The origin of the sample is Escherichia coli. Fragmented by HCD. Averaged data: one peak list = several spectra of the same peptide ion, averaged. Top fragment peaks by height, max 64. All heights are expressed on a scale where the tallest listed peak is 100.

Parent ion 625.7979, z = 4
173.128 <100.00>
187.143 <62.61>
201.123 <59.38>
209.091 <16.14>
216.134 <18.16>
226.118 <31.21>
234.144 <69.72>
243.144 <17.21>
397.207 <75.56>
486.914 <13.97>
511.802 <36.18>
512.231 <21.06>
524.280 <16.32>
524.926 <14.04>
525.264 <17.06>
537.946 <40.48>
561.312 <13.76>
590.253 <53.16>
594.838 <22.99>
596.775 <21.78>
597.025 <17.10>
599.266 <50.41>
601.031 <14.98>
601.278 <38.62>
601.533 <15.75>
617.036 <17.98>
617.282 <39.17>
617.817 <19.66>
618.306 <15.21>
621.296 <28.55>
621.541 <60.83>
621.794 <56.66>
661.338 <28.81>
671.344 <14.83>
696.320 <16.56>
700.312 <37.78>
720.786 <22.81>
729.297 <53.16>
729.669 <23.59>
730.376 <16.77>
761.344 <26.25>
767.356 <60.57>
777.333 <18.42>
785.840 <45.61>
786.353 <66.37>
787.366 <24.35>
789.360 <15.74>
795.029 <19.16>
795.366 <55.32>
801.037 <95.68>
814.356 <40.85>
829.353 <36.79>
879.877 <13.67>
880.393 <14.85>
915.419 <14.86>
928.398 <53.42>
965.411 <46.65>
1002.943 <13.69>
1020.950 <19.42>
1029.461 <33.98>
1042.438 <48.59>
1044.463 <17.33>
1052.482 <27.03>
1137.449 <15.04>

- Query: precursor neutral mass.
  Subtract 1.00728 from the m/z and multiply the result by 4: 2499.162 Da.

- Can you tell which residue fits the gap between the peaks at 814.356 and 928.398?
  The residue matching the gap of 114.042 is asparagine (N), residue mass 114.043.

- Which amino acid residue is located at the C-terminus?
  Lysine (K).

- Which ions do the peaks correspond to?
  * 234.144 = y2 +SK
* 397.207 = y3 +Y
* 512.231 = y4 +D
* 599.266 = y5 +S
* 700.312 = y6 +T
* 814.356 = y7 +N
* 928.398 = y8 +N
* 1042.438 = y9 +N
* 590.253 = y10++ +H
* 729.297 = y12++ +YD
* 785.840 = y13++ +L
* 829.353 = y14++ +S
* 879.877 = y15++ +T
* 965.411 = y17++ +GN
* 1029.461 = y18++ +K
* 767.356 = y20+++ +NK
* 801.037 = y21+++ +T
* 601.031 = y21++++
* 201.123 = b2 +VT
* 661.338 = b12++
* 486.914 = b13+++ +H
* 524.926 = b14+++ +N
* 1052.482 = b19++
* 216.134 = y2-H2O
* 720.786 = y12-NH3++
* 777.333 = y13-NH3++
* 1020.950 = y18-NH3++
* 173.128 = a2
* 621.296 = precursor-H2O++++
* 621.541 = precursor-NH3++++
* 243.144 = int NK
* 525.264 = b14+++ isotope
* 601.278 = y21++++ isotope
* 601.533 = y21++++ 2nd isotope
* 621.794 = precursor-NH3++++ isotope
* 786.353 = y13++ isotope
* 880.393 = y15++ isotope

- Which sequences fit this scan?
  VTNKKGNTSLYDHNNNTSDYSK
P(correct): 99%